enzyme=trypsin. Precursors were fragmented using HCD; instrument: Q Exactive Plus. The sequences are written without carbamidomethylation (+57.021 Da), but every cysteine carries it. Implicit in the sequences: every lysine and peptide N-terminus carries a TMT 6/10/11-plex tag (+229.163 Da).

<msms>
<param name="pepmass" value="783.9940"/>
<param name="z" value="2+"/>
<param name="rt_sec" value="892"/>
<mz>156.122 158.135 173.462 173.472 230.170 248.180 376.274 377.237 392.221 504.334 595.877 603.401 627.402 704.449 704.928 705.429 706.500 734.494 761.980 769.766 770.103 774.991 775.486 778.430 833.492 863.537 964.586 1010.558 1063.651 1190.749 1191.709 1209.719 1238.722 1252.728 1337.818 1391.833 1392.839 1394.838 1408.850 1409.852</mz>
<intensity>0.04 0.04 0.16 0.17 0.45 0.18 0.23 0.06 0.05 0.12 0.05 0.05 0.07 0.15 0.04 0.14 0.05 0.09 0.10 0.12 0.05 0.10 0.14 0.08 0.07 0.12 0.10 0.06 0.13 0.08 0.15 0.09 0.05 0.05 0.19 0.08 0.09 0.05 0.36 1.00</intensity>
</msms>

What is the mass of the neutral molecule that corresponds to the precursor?
1565.973 Da, found by subtracting 1.00728 from the m/z and multiplying the difference by 2.

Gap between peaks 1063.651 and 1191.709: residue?
The observed gap, 128.058, agrees with the residue mass of glutamine (Q), 128.059.

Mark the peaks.
230.170 intact tag | 376.274 y1 | 704.449 y4 | 1191.709 b6 | 775.486 parent-NH3^2 | 1063.651 b5 | 504.334 y2 | 863.537 b3 | 774.991 parent-H2O^2 | 964.586 b4 | 734.494 b2 | 1190.749 y6 | 833.492 y5 | 377.237 b1 | 603.401 y3 | 706.500 a2 | 595.877 y6^2

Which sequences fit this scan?
1) FKETVQK (99%)

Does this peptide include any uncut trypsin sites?
1, after K2.

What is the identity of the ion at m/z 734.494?
The peak at m/z 734.494 is b2: the first 2 residues (FK), charge 1+.